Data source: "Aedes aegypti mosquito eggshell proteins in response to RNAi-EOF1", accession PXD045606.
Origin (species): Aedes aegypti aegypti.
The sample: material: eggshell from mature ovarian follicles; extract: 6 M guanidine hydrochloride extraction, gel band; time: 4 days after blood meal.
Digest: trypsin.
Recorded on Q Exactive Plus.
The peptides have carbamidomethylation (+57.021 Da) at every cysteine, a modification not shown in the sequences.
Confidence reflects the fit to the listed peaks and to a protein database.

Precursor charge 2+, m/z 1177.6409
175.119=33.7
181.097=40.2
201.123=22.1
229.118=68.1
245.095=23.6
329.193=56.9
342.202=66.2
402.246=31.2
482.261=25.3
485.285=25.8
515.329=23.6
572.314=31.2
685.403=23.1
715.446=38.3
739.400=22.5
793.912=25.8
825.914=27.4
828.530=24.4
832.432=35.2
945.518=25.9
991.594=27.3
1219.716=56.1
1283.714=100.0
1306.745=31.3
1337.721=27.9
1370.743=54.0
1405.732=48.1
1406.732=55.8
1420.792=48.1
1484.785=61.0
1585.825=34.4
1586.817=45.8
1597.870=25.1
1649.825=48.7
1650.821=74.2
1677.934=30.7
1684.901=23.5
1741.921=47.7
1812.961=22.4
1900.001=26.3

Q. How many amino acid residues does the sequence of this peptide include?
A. Residues: 23.

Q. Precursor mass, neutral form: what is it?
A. Neutral mass = 2 × (m/z − 1.00728) = 2353.267 Da.

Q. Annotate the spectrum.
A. 175.119: y1, 201.123: a2, 229.118: b2, 329.193: y3, 342.202: b3, 485.285: y5, 572.314: y6, 685.403: y7, 739.400: b8-H2O, 832.432: y8, 945.518: y9, 1219.716: y12-CH4SO, 1283.714: y12, 1306.745: y13-CH4SO, 1370.743: y13, 1420.792: y14-CH4SO, 1484.785: y14, 1597.870: y15, 1677.934: y17-CH4SO, 1684.901: y16, 1741.921: y17, 1812.961: y18, 1900.001: y19

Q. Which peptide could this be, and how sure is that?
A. EVILSAGSLNSPQLLM[+15.9949]LSGVGPR
Probability correct: 0.99

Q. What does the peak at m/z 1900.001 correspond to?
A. m/z: 1900.001 | Ion: y19 | Description: the last 19 residues (SAGSLNSPQLLMLSGVGPR), charge 1+

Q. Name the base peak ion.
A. m/z 1283.714 represents y12, namely the last 12 residues (PQLLMLSGVGPR), charge 1+.

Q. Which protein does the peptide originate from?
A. AAEL004028-PA (AaeL_AAEL004028, Q17DW4), residues 307 to 329 (other genes whose proteins hold it: 1).